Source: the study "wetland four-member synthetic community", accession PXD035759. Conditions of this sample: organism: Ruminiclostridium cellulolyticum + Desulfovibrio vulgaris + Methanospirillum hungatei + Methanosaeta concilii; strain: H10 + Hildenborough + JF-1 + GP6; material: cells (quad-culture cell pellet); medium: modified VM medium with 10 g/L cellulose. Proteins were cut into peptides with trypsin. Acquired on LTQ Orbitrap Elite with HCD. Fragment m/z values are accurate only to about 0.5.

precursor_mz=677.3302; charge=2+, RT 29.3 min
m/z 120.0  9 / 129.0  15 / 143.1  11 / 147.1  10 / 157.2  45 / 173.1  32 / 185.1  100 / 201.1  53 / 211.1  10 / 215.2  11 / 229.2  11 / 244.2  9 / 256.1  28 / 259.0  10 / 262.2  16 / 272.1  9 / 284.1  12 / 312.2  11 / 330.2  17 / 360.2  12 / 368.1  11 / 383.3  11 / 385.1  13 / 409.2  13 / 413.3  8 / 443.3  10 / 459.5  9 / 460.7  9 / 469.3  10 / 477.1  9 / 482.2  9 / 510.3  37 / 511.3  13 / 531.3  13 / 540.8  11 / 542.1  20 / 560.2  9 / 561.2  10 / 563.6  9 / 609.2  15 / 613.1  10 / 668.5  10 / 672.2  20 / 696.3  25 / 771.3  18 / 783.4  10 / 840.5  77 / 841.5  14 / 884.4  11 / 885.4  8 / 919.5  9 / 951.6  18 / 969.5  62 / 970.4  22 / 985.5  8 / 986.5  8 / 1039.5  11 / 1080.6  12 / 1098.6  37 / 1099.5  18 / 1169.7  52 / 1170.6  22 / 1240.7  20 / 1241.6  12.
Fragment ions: 147.1 y1 +K; 262.2 y2 +D; 409.2 y3 +F; 510.3 y4 +T; 609.2 y5 +V; 696.3 y6 +S; 783.4 y7 +S; 840.5 y8 +G; 969.5 y9 +E; 1098.6 y10 +E; 1169.7 y11 +A; 1240.7 y12 +A; 185.1 b2 +LA; 256.1 b3 +A; 385.1 b4 +E; 244.2 y2-H2O; 1080.6 y10-H2O; 157.2 a2; 668.5 p-H2O^2+; 120.0 immonium F; 511.3 y4 13C; 841.5 y8 13C; 970.4 y9 13C; 1099.5 y10 13C; 1170.6 y11 13C; 1241.6 y12 13C
Hits:
1. LAAEEGSSVTFDK (confidence 99%)
Formula: C58H92N14O23
Monoisotopic mass: 1352.6460 Da
Precursor mass error: -0.1 ppm
Intensity explained: 59%
Bond coverage: 12 of 12
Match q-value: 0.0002
From protein: Large ribosomal subunit protein bL21 (rplU, B8I176)
Protein positions: 25-37
Organism: Ruminiclostridium cellulolyticum
Order taken from the database: none